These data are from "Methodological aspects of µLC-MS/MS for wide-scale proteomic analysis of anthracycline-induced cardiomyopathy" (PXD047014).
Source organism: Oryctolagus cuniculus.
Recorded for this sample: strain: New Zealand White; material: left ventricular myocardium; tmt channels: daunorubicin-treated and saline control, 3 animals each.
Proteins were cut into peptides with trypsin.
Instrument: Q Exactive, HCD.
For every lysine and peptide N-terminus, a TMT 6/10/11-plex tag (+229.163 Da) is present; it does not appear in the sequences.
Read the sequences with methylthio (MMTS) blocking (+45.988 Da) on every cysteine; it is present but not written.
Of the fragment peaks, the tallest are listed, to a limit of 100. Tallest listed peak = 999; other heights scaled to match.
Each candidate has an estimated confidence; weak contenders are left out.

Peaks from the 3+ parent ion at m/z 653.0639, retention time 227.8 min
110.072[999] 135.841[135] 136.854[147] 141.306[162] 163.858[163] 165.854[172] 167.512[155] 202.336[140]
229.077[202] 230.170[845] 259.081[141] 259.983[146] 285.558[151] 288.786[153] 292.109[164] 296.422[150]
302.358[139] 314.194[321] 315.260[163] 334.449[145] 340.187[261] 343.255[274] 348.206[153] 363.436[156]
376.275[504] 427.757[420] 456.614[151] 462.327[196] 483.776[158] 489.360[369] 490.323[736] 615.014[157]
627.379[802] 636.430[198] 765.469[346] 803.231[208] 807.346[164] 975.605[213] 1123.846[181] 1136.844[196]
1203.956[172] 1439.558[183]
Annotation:
y1 376.275
y2 489.360
y3 636.430
y4 765.469
y6 975.605
b1 343.255
b2 490.323
b3 627.379
b3^2 314.194
b5^2 427.757
a1 315.260
a2 462.327
internal-PIE 340.187
immonium H 110.072
whole tag 230.170
Candidate sequences:
* LFHINQPIEFIK (prob. 99%)
Mods: only the fixed ones
Error: +4.9 ppm
Intensity explained: 60%
Bond coverage: 9 of 11
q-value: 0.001
Taxon: Oryctolagus cuniculus
Order not fixed by the main ion series: I4-N5, P7-I8